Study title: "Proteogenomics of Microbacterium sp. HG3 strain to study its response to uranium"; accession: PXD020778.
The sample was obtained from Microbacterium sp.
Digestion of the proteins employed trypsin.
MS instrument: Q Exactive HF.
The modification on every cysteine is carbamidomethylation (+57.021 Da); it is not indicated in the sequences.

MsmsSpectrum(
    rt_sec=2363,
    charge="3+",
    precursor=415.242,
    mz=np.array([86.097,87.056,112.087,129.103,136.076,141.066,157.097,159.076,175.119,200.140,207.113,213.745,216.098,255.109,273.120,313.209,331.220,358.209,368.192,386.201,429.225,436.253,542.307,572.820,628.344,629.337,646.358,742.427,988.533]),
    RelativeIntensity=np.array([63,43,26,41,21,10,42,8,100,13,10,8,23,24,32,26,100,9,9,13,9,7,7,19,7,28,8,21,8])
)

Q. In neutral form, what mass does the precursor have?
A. Multiplying (m/z − 1.00728) by 3 gives a neutral mass of 1242.704 Da.

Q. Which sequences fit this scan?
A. VGTNLLSIDRR
Confidence: very high

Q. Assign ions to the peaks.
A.
86.10 immonium L/I
87.06 immonium N
112.09 immonium R-NH3
129.10 a2
141.07 internal-GT-H2O
157.10 b2
159.08 internal-GT
175.12 y1
216.10 internal-TN
255.11 internal-GTN-H2O
273.12 internal-GTN
313.21 y2-H2O
331.22 y2
386.20 internal-GTNL
429.23 y3-NH3
542.31 y4-NH3
572.82 y10²⁺
628.34 y5-H2O
629.34 y5-NH3
646.36 y5
742.43 y6-NH3

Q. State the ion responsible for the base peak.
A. At m/z 175.119: y1, corresponding to the last residue (R), charge 1+.

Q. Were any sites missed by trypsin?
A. 1 in total, after R10.